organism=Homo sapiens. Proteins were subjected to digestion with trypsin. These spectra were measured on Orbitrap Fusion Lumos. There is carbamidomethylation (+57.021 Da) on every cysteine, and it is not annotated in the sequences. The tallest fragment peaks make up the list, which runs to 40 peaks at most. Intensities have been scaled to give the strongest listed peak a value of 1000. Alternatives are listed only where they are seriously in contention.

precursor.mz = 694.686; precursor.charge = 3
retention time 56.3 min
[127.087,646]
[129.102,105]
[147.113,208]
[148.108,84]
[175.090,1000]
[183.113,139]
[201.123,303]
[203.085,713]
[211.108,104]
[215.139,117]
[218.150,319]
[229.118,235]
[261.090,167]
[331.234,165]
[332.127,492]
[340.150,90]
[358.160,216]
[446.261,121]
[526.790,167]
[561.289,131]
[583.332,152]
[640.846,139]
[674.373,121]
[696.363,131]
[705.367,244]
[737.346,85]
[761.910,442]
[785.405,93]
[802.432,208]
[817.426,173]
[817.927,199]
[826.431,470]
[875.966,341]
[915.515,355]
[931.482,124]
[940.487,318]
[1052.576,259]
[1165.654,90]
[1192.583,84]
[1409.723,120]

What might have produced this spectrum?
- AMEVEIEDLHLQIDDIAK, almost certain, 99%

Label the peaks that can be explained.
147.11 is y1 | 218.15 is y2 | 331.23 is y3 | 446.26 is y4 | 561.29 is y5 | 674.37 is y6 | 802.43 is y7 | 915.52 is y8 | 1052.58 is y9 | 526.79 is y9++ | 1165.65 is y10 | 583.33 is y10++ | 640.85 is y11++ | 1409.72 is y12 | 705.37 is y12++ | 761.91 is y13++ | 826.43 is y14++ | 875.97 is y15++ | 940.49 is y16++ | 203.09 is b2 | 332.13 is b3 | 129.10 is y1-H2O | 201.12 is y2-NH3 | 785.41 is y7-NH3 | 696.36 is y12-H2O++ | 817.43 is y14-H2O++ | 931.48 is y16-H2O++ | 175.09 is a2 | 211.11 is EV-H2O internal | 229.12 is EV internal | 261.09 is ME internal | 340.15 is EVE-H2O internal | 358.16 is EVE internal | 817.93 is y14-H2O++ M+1